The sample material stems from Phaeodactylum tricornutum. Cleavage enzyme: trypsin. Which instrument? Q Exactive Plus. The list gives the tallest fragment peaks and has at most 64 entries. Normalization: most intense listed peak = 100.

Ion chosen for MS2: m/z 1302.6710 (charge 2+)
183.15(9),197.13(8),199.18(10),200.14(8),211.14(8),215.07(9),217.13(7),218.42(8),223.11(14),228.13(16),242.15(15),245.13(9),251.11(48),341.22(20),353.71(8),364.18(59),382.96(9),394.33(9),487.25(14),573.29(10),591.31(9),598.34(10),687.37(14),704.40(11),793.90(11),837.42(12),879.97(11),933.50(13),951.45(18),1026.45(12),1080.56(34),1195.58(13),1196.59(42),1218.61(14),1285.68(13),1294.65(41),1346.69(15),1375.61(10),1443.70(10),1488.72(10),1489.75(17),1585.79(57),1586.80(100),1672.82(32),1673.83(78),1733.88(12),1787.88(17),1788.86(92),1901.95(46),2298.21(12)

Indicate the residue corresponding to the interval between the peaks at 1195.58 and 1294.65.
Measured gap 99.07 versus residue mass 99.07: a match to valine (V).

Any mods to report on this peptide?
No, nothing to report.

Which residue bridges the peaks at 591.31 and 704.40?
Gap: 113.09 | Match: leucine or isoleucine (L/I) | Residue mass: 113.08

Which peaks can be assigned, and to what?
{"933.50": "y9+", "1080.56": "y10+ +F", "1195.58": "y11+ +D", "1294.65": "y12+ +V", "1488.72": "y14+ +GH", "1585.79": "y15+ +P", "1672.82": "y16+ +S", "1787.88": "y17+ +D", "251.11": "b2+ +SY", "364.18": "b3+ +L", "591.31": "b5+ +IN", "704.40": "b6+ +L", "573.29": "b5-H2O+", "687.37": "b6-NH3+", "223.11": "a2+", "341.22": "int(LIN)", "1586.80": "y15+ 13C"}

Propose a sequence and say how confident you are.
{"SYLINLIDSPGHVDFSSEVTAALR": "99%"}

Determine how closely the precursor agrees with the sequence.
The calculated m/z equals 1302.6688; accordingly, the error equals +1.7 ppm.

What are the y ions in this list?
y9, y10, y11, y12, y14, y15, y16 and y17.